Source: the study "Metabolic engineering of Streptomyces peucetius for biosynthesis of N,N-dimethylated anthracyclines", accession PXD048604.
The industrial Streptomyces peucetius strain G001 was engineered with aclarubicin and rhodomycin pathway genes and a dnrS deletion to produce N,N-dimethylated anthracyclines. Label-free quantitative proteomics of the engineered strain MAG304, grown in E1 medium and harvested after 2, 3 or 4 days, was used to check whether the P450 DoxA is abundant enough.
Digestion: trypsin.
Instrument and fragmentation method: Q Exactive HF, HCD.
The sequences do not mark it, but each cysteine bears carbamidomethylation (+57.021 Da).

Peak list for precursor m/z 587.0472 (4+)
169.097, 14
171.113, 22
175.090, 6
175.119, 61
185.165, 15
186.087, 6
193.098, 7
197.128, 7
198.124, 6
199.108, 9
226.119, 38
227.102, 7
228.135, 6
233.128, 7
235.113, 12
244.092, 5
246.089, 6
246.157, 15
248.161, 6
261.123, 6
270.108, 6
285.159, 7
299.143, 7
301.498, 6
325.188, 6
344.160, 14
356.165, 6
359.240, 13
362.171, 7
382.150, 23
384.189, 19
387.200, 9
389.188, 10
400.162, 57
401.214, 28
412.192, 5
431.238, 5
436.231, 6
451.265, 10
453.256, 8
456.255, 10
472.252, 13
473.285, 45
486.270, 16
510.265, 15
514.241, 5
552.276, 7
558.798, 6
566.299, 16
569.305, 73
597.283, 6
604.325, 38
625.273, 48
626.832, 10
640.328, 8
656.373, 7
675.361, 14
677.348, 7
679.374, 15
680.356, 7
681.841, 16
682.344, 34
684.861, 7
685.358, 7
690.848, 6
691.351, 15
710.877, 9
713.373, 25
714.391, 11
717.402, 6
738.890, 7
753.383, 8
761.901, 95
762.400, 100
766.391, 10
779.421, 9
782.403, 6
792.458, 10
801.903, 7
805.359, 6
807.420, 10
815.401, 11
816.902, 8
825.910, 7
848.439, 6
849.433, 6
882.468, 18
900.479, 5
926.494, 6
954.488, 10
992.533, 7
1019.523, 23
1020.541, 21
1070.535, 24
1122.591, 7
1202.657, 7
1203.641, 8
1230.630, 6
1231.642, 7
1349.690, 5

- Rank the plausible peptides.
  DFHPQPTPGAARPWAFPAPER
P(correct): 0.99

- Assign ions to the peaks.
  175.12 is y1; 401.21 is y3; 472.25 is y4; 569.31 is y5; 285.16 is y5++; 1070.54 is y9; 684.86 is y12++; 713.37 is y13++; 761.90 is y14++; 400.16 is b3; 625.27 is b5; 412.19 is b7++; 815.40 is b15++; 384.19 is y3-NH3; 552.28 is y5-NH3; 753.38 is y14-NH3++; 382.15 is b3-H2O; 805.36 is b7-H2O; 226.12 is int(PGA); 387.20 is int(AFPA); 453.26 is int(PGAAR); 685.36 is y12++ M+1; 762.40 is y14++ M+1

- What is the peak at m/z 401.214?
  Assignment for m/z 401.214: y3, i.e. the last 3 residues (PER), charge 1+.

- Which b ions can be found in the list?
  b3, b5, b7 and b15.